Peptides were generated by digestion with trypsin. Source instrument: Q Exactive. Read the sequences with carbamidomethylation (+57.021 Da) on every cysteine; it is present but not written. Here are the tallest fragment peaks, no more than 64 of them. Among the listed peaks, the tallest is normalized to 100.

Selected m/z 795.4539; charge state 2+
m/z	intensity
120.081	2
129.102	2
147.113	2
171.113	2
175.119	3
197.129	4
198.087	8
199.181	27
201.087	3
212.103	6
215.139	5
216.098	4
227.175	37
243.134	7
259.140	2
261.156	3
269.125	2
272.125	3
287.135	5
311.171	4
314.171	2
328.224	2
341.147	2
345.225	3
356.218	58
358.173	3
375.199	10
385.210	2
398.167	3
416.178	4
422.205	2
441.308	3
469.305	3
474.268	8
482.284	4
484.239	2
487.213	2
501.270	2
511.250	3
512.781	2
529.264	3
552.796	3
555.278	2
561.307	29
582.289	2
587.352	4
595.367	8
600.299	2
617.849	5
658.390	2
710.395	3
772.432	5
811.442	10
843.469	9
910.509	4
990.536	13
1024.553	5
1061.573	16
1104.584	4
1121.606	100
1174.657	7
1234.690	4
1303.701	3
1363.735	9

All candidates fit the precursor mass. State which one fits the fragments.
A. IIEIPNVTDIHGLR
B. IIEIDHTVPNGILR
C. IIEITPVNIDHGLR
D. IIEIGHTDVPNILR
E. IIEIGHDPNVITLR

Candidate A. Matching the b and y ions to the spectrum gives 17 for A, 9 for B, 12 for C, 9 for D and 9 for E.

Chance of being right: 99%
Fragment annotation: 1121.606 (y10), 356.218 (b3), 227.175 (b2), 561.307 (y10²⁺), 199.181 (a2), 811.442 (y7), 1363.735 (y12), 595.367 (y5), 243.134 (IE internal), 212.103 (PN internal), 215.139 (IE-CO internal), 617.849 (y11²⁺), 1024.553 (y9), 1234.690 (y11), 482.284 (y4), 910.509 (y8), 311.171 (PNV internal), 1104.584 (y10-NH3), 552.796 (y10-NH3²⁺), 175.119 (y1), 441.308 (a4), 345.225 (y3), 710.395 (y6), 469.305 (b4), 328.224 (a3), 512.781 (y9²⁺), 171.113 (GL internal)
Probable second peptide in the scan: GSAAELAFANALVNNK (2+, m/z 795.42): 147.113 (y1), 216.098 (b3), 261.156 (y2), 287.135 (b4), 375.199 (y3), 416.178 (b5), 474.268 (y4), 529.264 (b6), 587.352 (y5), 600.299 (b7), 658.390 (y6), 772.432 (y7), 843.469 (y8), 990.536 (y9), 1061.573 (y10), 1174.657 (y11), 1303.701 (y12)